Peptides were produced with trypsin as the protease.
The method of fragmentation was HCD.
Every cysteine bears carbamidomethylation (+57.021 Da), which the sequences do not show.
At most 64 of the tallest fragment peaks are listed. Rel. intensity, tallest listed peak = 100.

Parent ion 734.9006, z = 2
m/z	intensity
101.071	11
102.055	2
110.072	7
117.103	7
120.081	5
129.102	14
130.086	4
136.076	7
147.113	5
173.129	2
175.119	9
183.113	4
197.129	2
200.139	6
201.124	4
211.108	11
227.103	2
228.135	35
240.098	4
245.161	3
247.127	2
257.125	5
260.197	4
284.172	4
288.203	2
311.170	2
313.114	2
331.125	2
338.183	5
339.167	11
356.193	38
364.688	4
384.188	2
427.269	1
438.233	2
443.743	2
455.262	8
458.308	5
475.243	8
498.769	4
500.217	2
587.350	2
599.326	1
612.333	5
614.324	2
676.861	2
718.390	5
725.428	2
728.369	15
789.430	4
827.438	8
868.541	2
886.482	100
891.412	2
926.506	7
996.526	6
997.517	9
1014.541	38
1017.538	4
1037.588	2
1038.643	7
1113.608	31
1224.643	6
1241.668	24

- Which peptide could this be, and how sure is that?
  VQQVQPAMQ[Deamidated]AVIR
Estimated confidence: 99%
Close rivals: none in contention

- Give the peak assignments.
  {"immonium Q": 101.071, "y(1)": 175.119, "a(2)": 200.139, "b(2)-NH3": 211.108, "b(2)": 228.135, "int QQ": 257.125, "y(2)": 288.203, "b(3)-H2O": 338.183, "b(3)-NH3": 339.167, "b(3)": 356.193, "a(4)": 427.269, "b(4)-NH3": 438.233, "y(8)^2": 443.743, "b(4)": 455.262, "y(4)": 458.308, "int PAMQ[Deamidated]A": 500.217, "y(5)": 587.350, "y(6)": 718.390, "y(7)": 789.430, "y(8)": 886.482, "y(9)-NH3": 997.517, "y(9)": 1014.541, "y(10)": 1113.608, "y(11)-NH3": 1224.643, "y(11)": 1241.668}

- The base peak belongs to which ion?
  Ion y(8) is the peak at m/z 886.482: the last 8 residues (PAMQAVIR), charge 1+.